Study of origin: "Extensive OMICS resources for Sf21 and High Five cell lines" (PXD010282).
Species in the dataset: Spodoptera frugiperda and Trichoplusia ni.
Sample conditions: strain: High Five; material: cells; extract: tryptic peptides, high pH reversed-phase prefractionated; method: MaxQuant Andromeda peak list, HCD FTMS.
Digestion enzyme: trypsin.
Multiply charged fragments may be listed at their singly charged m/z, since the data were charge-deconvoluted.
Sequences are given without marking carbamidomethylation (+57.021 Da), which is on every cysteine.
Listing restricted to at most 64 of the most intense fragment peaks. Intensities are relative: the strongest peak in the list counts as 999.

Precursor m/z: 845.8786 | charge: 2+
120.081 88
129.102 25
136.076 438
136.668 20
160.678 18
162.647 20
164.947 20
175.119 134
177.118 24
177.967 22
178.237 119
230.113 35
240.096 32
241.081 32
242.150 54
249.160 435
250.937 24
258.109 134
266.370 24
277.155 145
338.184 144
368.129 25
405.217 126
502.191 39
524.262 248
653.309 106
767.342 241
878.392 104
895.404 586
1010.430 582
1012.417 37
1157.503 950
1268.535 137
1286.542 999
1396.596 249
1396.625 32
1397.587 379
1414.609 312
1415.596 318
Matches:
1. YLQEFDQNEWYR	high
Calculated mass: 1689.7423 Da; Precursor mass error: +0.2 ppm; Matched intensity: 89%; Backbone bonds with an ion: 10 of 11; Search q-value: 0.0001; Source protein: Methyltransferase-like protein 9 isoform X1 (LOC113496918, A0A7E5VUU9); Location: 97-108; Organism: Trichoplusia ni; Observed mass: 1689.743 Da; Order taken from the database: Y1-L2
Fragment matches:
* 120.081 = imm F
* 136.076 = imm Y
* 175.119 = y1
* 230.113 = internal QE-CO
* 240.096 = internal QE-H2O
* 242.150 = internal LQ
* 249.160 = a2
* 258.109 = internal QE
* 277.155 = b2
* 338.184 = y2
* 405.217 = b3
* 524.262 = y3
* 653.309 = y4
* 767.342 = y5
* 878.392 = y6-NH3
* 895.404 = y6
* 1010.430 = y7
* 1157.503 = y8
* 1268.535 = y9-H2O
* 1286.542 = y9
* 1396.596 = y10-H2O
* 1397.587 = y10-NH3
* 1414.609 = y10